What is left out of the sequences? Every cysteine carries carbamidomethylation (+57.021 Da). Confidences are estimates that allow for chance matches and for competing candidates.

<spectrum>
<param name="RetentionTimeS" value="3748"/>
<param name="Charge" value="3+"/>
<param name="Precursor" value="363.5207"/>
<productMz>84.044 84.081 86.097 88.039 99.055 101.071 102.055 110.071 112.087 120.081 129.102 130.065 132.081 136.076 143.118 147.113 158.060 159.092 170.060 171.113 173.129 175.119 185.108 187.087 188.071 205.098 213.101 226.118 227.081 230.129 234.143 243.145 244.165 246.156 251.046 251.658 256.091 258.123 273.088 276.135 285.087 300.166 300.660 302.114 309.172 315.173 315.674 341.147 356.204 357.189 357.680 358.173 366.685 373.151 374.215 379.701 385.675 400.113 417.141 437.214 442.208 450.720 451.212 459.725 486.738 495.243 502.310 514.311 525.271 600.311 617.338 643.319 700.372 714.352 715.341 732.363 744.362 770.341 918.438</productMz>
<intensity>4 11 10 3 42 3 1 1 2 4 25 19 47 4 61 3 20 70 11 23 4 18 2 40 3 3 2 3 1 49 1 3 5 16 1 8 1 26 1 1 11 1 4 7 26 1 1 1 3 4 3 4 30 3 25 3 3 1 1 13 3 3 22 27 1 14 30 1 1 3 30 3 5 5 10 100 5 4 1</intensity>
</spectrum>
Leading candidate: KNNAQSAAER
Match confidence: likely, 80%
Other candidates: anything else (long shot, 20%)
Neutral mass: 1087.540 Da
Fragment assignments:
- imm. E-H2O, 84.04
- imm. K-NH3, 84.08
- imm. Q, 101.07
- imm. E, 102.06
- imm. R-NH3, 112.09
- y_1, 175.12
- b_2-NH3, 226.12
- b_2, 243.15
- b_3, 357.19
- b_7++, 357.68
- y_3-NH3, 358.17
- y_7++, 366.69
- b_6, 643.32
- b_7, 714.35
- y_7-NH3, 715.34
- y_7, 732.36

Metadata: The specimen is from Caenorhabditis elegans. Experimental condition: material: whole animals, neuronal proteins labelled by TurboID; genotype: pan-neuronal pkc-1(A160E) gain of function; pan-neuronal TurboID; time: young adult; extract: streptavidin-enriched proteins, total peptides. Cleavage enzyme: trypsin. Fragmentation was carried out by HCD, with Q Exactive HF as the instrument.